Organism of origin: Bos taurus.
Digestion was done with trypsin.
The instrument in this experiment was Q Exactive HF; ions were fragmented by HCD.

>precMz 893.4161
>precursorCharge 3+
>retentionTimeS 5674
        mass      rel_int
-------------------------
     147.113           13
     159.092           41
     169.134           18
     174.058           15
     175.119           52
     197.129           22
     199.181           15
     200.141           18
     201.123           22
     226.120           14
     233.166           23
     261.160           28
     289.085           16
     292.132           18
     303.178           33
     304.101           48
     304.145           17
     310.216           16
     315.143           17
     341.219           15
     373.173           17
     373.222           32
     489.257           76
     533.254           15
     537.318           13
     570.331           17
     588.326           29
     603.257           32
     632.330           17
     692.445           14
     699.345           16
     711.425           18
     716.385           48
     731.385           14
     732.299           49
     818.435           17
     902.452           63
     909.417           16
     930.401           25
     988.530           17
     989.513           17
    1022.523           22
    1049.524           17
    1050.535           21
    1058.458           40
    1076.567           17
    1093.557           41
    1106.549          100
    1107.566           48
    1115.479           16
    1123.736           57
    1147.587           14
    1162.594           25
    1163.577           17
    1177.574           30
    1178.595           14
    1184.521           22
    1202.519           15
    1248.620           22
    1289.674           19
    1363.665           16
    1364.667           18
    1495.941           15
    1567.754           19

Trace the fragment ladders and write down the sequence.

For precursor m/z 893.4161 and charge 3+: neutral mass 2677.226 Da.

y fragments, read from the C-terminus, starting with one water and one proton (19.018):
y1 175.119: +156.101 = R
y2 303.178: +128.059 = Q
y3 489.257: +186.079 = W
y4 588.326: +99.069 = V
y5 716.385: +128.059 = Q
y6 902.452: +186.067 = W
y7 1049.524: +147.072 = F
y8 1106.549: +57.025 = G
y9 1177.574: +71.025 = A
y10 1248.620: +71.046 = A
y11 1363.665: +115.045 = D
Gap between the last y ion and the whole peptide (MH+): 1314.57 = a gap of unknown composition

We read the b series from the N-terminus, starting from a proton (1.007):
b1 174.058: +173.051 = M with the terminal +42.01
b2 289.085: +115.027 = D
b(n) 603.257: +314.172 = a gap that fits K + W (order open)
b(n) 732.299: +129.042 = E
b(n) 930.401: +198.102 = a gap that fits P + T (order open)
b(n) 1058.458: +128.057 = Q
b(n) 1115.479: +57.021 = G
b(n) 1202.519: +87.040 = S

b 1202.519 plus y 1363.665 differs from the neutral mass plus two protons by 113.06 = L/I

Partial sequence: (+42.01)-MD[314.172 Da]E[198.102 Da]QGSLDAAGFWQVWQR. I and L are not distinguished.

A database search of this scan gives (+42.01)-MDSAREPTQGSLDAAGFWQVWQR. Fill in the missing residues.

314.172 = SAR (calculated 314.170)
198.102 = PT (calculated 198.100)
Its calculated mass is 2677.234 Da, and the precursor gives 2677.226.

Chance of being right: 0.99
Ions assigned: 1106.549: y8, 489.257: y3, 902.452: y6, 175.119: y1, 732.299: b6, 716.385: y5, 159.092: imm W, 1058.458: b9, 303.178: y2, 603.257: b5, 1177.574: y9, 588.326: y4, 930.401: b8, 201.123: int. SL, 1248.620: y10, 1050.535: y7 13C, 1364.667: y11 13C, 1049.524: y7, 315.143: int. WQ, 373.173: int. GSLD, 289.085: b2, 1115.479: b10, 1363.665: y11, 1202.519: b11, 174.058: b1